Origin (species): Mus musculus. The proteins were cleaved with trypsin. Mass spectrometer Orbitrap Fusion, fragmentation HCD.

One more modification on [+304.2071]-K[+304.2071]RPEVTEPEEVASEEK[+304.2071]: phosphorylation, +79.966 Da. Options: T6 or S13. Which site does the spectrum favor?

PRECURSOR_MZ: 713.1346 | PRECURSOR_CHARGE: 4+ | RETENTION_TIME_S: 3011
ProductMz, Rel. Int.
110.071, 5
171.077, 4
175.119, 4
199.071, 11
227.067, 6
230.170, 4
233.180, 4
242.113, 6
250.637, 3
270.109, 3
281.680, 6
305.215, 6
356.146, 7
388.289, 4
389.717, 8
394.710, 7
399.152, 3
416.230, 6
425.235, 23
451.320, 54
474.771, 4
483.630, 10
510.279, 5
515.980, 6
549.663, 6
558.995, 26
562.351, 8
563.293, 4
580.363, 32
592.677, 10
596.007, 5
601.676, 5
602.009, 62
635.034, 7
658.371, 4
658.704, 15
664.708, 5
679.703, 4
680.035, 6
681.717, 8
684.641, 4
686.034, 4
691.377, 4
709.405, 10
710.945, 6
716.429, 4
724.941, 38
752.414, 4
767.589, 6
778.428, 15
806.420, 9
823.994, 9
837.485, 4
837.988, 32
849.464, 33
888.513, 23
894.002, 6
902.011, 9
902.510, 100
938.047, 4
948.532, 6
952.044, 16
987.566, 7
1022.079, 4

The observation of b10 3+ at 602.009, b7 2+ at 724.941 and b10 2+ at 902.510 is consistent with S13 and inconsistent with T6. Result: site S13, [+304.2071]-K[+304.2071]RPEVTEPEEVAS[+79.9663]EEK[+304.2071].

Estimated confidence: confident, 99%
Peak annotations: {"451.320": "y1", "580.363": "y2", "709.405": "y3", "724.941": "b7 2+", "483.630": "b7 3+", "515.980": "b8 3+", "837.988": "b9 2+", "558.995": "b9 3+", "902.510": "b10 2+", "602.009": "b10 3+", "952.044": "b11 2+", "635.034": "b11 3+", "987.566": "b12 2+", "658.704": "b12 3+", "562.351": "y2-H2O", "281.680": "y2-H2O 2+", "778.428": "y4-H3PO4", "389.717": "y4-H3PO4 2+", "849.464": "y5-H3PO4", "425.235": "y5-H3PO4 2+", "948.532": "y6-H3PO4", "474.771": "y6-H3PO4 2+", "716.429": "b7-NH3 2+", "894.002": "b10-NH3 2+", "1022.079": "b13-H3PO4 2+", "356.146": "int EPE", "305.215": "whole tag"}